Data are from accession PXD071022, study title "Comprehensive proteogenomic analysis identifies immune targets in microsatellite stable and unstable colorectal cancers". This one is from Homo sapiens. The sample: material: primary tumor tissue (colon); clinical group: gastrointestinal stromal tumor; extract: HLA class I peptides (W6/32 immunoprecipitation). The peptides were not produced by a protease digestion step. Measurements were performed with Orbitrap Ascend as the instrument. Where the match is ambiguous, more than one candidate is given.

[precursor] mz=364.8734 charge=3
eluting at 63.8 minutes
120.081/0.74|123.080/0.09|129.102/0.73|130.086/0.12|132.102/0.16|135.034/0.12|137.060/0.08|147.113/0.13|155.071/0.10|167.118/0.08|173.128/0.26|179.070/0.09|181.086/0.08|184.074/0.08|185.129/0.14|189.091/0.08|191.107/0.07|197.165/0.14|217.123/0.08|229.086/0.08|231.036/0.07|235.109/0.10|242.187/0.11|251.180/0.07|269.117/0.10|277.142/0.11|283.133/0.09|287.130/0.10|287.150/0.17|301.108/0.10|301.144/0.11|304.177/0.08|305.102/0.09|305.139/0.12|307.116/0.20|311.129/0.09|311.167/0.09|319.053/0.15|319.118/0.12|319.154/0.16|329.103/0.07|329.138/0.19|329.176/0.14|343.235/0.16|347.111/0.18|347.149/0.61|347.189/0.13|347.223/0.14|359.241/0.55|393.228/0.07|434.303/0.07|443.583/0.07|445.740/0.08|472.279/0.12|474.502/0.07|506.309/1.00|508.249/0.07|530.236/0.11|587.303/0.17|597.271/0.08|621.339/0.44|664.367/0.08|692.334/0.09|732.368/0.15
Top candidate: KITEDFRAL
Estimated confidence: 99%
Molecular formula: C49H81N13O15 | Theoretical neutral mass: 1091.5975 Da | Error: +0.8 ppm | Bonds covered: 7 of 8 | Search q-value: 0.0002 | Source protein: Acyl-CoA 6-desaturase (FADS2, O95864) | Organism: Homo sapiens | Precursor neutral mass: 1091.598 Da | Order taken from the database: K1-I2
Explained peaks: 120.081 Imm-F, 132.102 y1, 185.129 y2-H2O, 242.187 b2, 343.235 b3, 359.241 y3, 445.740 b7 2+, 472.279 b4, 506.309 y4, 587.303 b5, 621.339 y5, 732.368 y6-H2O